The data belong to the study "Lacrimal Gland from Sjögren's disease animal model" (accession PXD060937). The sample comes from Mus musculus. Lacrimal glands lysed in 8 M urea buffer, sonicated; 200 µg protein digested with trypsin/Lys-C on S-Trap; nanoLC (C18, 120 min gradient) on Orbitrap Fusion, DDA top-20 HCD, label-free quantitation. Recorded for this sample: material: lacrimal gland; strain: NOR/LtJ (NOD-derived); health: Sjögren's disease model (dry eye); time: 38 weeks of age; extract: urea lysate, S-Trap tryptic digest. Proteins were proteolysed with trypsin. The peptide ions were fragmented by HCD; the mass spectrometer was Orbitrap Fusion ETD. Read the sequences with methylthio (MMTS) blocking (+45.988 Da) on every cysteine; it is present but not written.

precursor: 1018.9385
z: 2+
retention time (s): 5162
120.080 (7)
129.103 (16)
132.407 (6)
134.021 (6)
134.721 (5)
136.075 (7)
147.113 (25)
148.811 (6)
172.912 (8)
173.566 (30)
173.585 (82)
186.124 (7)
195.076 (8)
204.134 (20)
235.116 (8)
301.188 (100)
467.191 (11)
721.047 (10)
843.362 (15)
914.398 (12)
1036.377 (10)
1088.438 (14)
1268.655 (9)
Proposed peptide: NPDGTMNLMNWECAIPGK
Match probability: 0.90
Not ruled out: nothing close
PTMs: only the fixed ones
Formula: C85H133N23O27S4
Calculated mass: 2035.8624 Da
Bonds covered: 5 of 17
Protein match: SUMO-conjugating enzyme UBC9 (Ube2i, P63280)
Protein's organism: Mus musculus
Peaks accounted for: {"147.113": "y1 +K", "204.134": "y2 +G", "301.188": "y3 +P", "843.362": "b8", "1088.438": "b10 +MN", "129.103": "y1-H2O", "186.124": "y2-H2O", "195.076": "b2-NH3", "467.191": "b5-H2O"}